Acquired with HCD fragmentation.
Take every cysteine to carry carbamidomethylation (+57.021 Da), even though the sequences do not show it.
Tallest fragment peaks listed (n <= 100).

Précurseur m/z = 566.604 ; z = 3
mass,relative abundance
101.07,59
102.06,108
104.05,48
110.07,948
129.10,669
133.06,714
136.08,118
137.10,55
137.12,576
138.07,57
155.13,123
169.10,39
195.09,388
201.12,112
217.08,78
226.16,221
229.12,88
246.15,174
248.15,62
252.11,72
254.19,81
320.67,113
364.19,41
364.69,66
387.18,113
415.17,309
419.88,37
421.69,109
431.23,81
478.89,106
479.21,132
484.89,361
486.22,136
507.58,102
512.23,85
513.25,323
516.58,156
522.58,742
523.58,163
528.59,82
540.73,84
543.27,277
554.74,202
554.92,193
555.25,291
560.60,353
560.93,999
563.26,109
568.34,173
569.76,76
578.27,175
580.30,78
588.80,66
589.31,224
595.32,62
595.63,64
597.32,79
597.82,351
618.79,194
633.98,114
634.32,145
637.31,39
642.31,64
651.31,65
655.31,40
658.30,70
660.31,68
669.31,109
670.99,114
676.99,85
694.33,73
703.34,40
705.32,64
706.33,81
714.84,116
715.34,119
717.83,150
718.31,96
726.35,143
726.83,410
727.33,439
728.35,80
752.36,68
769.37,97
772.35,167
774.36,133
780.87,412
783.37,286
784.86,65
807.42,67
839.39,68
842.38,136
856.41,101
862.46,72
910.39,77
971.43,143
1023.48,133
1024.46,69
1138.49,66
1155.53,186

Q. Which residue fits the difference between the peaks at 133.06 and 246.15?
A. Spacing 113.09 -> leucine or isoleucine (L/I), residue mass 113.08.

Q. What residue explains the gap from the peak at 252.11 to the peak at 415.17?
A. The separation is 163.06, consistent with tyrosine (Y) at residue mass 163.06.

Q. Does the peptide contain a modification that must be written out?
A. Modifications to report: none.

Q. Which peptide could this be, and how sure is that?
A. HGGYKPSDEHKTDLN
Chance of being right: 0.99
Other possibilities: none found

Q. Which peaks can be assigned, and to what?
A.
m/z 133.06: y1
m/z 246.15: y2
m/z 364.19: y6^2
m/z 856.41: y7
m/z 1155.53: y10
m/z 578.27: y10^2
m/z 642.31: y11^2
m/z 752.36: y13^2
m/z 780.87: y14^2
m/z 195.09: b2
m/z 252.11: b3
m/z 415.17: b4
m/z 543.27: b5
m/z 320.67: b6^2
m/z 842.38: b8
m/z 421.69: b8^2
m/z 971.43: b9
m/z 486.22: b9^2
m/z 554.74: b10^2
m/z 618.79: b11^2
m/z 669.31: b12^2
m/z 726.83: b13^2
m/z 783.37: b14^2
m/z 229.12: y2-17
m/z 839.39: y7-17
m/z 1138.49: y10-17
m/z 569.76: y10-17^2
m/z 714.84: y12-18^2
m/z 715.34: y12-17^2
m/z 772.35: y14-17^2
m/z 660.31: b12-18^2
m/z 717.83: b13-18^2
m/z 718.31: b13-17^2
m/z 774.36: b14-18^2
m/z 387.18: a4
m/z 560.60: parent-18^3
m/z 560.93: parent-17^3
m/z 217.08: internal TD
m/z 102.06: E immonium
m/z 110.07: H immonium
m/z 136.08: Y immonium
m/z 727.33: b13^2 M+1

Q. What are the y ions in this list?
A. y1, y2, y6, y7, y10, y11, y13 and y14.